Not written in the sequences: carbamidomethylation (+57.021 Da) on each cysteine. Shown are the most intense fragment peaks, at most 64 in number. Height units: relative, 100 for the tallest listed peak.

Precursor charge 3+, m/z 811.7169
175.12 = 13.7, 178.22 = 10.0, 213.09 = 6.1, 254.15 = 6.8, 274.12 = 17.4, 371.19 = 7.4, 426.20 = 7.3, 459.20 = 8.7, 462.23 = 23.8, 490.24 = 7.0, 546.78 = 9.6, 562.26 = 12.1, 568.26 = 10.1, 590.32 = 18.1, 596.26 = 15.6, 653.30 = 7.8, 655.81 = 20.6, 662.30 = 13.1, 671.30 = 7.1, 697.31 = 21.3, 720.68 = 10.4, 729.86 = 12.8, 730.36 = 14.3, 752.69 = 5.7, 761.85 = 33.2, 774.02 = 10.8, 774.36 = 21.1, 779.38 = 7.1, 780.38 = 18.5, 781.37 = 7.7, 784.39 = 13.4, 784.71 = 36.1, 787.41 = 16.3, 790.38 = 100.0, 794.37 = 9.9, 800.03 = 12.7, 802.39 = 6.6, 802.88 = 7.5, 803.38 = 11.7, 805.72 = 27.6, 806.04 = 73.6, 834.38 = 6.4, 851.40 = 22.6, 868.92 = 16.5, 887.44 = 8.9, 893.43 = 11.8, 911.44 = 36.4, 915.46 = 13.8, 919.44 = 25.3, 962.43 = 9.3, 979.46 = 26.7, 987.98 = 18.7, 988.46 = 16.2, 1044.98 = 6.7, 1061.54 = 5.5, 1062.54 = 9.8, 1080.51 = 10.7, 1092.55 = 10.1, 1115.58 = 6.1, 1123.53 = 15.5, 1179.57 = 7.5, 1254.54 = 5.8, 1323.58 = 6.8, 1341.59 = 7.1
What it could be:
- LCANHTITPDMSLQNM[+15.9949]KGTER [99%]
Molecular formula: C98H165N31O35S3
Matched intensity: 82%
Backbone bonds with an ion: 15 of 20
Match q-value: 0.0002
Precursor neutral mass: 2432.129 Da
Residues the ladder does not order: I7-T8, P9-D10, N15-M16, G18-E20
Annotated peaks: 175.12 [y1], 213.09 [internal-PD], 274.12 [b2], 426.20 [y7²⁺], 459.20 [b4], 462.23 [y4], 490.24 [y8²⁺], 546.78 [y9²⁺], 562.26 [b10²⁺], 568.26 [a5], 590.32 [y5], 596.26 [b5], 655.81 [y11²⁺], 662.30 [b12-H2O²⁺], 671.30 [b12²⁺], 697.31 [b6], 720.68 [y19³⁺], 729.86 [y13-CH4SO²⁺], 730.36 [y13-CH4SO²⁺ iso1], 761.85 [y13²⁺], 774.02 [y20³⁺], 774.36 [y20³⁺ iso1], 787.41 [y7-CH4SO], 790.38 [precursor-CH4SO³⁺], 803.38 [y14-H2O²⁺], 805.72 [precursor-H2O³⁺], 806.04 [precursor-NH3³⁺], 834.38 [y7-NH3], 851.40 [y7], 868.92 [y15²⁺], 887.44 [y16-CH4SO²⁺], 893.43 [b8-H2O], 911.44 [b8], 915.46 [y8-CH4SO], 919.44 [y16²⁺], 962.43 [y8-NH3], 979.46 [y8], 987.98 [y17²⁺], 988.46 [y17²⁺ iso1], 1044.98 [y18²⁺], 1080.51 [y19²⁺], 1092.55 [y9], 1115.58 [y10-CH4SO], 1123.53 [b10], 1179.57 [y10], 1323.58 [b12-H2O], 1341.59 [b12]

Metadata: The sample: run type: standard; material: synthetic tryptic peptide pool. Fragmentation: HCD; instrument: Orbitrap Fusion ETD. These are synthetic peptides, not a digest.